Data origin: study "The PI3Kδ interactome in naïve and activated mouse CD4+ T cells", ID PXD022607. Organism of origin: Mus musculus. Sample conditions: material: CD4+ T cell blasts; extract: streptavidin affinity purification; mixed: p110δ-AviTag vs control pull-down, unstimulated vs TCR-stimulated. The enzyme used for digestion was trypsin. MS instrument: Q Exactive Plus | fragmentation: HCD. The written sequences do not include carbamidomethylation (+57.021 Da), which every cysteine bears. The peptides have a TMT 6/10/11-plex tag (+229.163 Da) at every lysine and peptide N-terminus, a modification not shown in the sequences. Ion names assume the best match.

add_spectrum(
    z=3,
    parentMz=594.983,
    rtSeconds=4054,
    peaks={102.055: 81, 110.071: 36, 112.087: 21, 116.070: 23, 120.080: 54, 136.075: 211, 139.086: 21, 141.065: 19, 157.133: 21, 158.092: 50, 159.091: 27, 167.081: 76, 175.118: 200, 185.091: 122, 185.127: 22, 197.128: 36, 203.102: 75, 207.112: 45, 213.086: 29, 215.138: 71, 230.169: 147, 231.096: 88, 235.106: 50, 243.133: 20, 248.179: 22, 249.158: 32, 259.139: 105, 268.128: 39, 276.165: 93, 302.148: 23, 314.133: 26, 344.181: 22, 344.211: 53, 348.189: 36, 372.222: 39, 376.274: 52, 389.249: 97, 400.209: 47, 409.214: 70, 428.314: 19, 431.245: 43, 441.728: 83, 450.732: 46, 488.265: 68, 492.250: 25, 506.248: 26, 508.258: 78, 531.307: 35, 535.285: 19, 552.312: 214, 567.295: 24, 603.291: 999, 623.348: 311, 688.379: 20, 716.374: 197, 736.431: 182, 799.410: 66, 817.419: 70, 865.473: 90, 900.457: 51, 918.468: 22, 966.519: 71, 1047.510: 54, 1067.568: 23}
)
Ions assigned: 175.118 = y1; 276.165 = y2; 389.249 = y3; 552.312 = y4; 623.348 = y5; 736.431 = y6; 865.473 = y7; 966.519 = y8; 1067.568 = y9; 344.211 = b1; 431.245 = b2; 488.265 = b3; 603.291 = b4; 716.374 = b5; 817.419 = b6; 918.468 = b7; 1047.510 = b8; 158.092 = y1-17; 259.139 = y2-17; 372.222 = y3-17; 535.285 = y4-17; 799.410 = b6-18; 900.457 = b7-18; 688.379 = a5; 157.133 = internal-LA-28; 185.091 = internal-TT-18; 185.127 = internal-LA; 197.128 = internal-IT-18; 203.102 = internal-TT; 207.112 = internal-AY-28; 213.086 = internal-TE-18; 215.138 = internal-IT; 231.096 = internal-TE; 235.106 = internal-AY; 243.133 = internal-EL; 344.181 = internal-TEL; 348.189 = internal-LAY; 102.055 = Imm-E; 112.087 = Imm-R-17; 136.075 = Imm-Y; 230.169 = whole tag
Shortlist:
- NSGDITTELAYLTR (confidence 0.99)
Bonds covered: 13 of 13; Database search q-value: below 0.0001; Organism: Mus musculus; Measured neutral mass: 1781.927 Da